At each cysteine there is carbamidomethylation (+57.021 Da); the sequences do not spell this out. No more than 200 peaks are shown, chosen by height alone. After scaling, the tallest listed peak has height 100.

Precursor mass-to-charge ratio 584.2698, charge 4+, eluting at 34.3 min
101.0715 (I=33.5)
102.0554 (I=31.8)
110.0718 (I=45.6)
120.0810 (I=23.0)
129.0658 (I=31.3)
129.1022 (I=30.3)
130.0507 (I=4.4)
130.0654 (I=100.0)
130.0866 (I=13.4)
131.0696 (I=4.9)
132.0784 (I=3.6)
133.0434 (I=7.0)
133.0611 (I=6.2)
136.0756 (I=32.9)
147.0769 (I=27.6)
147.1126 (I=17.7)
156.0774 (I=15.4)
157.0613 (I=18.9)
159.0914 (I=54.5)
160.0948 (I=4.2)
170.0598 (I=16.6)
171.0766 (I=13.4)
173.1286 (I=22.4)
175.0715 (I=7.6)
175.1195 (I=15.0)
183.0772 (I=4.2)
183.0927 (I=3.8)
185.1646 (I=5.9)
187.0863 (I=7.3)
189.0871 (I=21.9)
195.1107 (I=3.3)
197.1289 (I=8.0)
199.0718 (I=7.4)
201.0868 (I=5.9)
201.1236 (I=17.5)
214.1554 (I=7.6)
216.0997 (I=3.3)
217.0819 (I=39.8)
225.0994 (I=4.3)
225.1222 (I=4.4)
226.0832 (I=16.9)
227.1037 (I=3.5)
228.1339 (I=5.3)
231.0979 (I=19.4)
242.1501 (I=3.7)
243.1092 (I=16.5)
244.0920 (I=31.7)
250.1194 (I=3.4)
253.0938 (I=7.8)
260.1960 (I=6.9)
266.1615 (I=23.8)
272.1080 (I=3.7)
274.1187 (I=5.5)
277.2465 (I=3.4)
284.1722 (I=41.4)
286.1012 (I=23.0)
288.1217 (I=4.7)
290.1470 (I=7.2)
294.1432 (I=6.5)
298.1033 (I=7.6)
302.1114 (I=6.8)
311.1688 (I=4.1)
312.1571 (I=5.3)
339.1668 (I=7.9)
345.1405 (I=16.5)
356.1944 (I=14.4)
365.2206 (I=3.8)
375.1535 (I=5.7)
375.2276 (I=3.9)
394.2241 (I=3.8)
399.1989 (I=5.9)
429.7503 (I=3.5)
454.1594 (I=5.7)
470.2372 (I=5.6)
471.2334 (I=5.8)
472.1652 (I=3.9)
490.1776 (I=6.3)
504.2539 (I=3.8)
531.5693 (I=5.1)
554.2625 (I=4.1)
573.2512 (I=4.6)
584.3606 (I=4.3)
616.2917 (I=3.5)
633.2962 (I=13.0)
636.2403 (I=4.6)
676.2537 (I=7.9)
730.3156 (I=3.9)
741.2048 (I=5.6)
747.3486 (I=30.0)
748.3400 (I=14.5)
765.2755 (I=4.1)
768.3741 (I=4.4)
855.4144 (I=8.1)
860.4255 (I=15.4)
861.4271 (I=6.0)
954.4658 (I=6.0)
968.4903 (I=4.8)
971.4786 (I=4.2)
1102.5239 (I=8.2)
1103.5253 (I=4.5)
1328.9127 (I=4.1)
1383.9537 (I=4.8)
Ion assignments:
- 159.09: immonium W
- 110.07: immonium H
- 284.17: y2
- 101.07: immonium Q
- 136.08: immonium Y
- 102.06: immonium E
- 129.10: y1-H2O
- 747.35: y6
- 147.08: a2
- 266.16: y2-H2O
- 286.10: b3-H2O
- 157.06: b2-H2O
- 147.11: y1
- 345.14: internal TDQ
- 860.43: y7
- 356.19: internal QLN
- 130.09: y1-NH3
- 633.30: y5
- 1102.52: y9
- 676.25: b6
- 175.07: b2
- 490.18: b5
- 861.43: y7 13C
- 399.20: y3
- 375.15: b4
- 470.24: y4
- 288.12: internal SEA
- 1103.53: y9 13C
- 160.09: immonium W 13C
- 472.17: b5-H2O
- 730.32: y6-NH3
Likeliest peptide: SSEADWVTDQLNQINYADHK (99%)
Modifications: none; Chemical formula: C100H148N28O37; Calculated mass: 2333.0560 Da; Error: -2.5 ppm; Share of listed intensity explained: 44%; Bonds covered: 12 of 19; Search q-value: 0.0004; Precursor neutral mass: 2333.050 Da; Residues whose order the peaks leave open: E3-A4, V7-L11, N12-Q13

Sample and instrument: Digestion was done with trypsin. The measurements used Q Exactive as the mass spectrometer and HCD for fragmentation.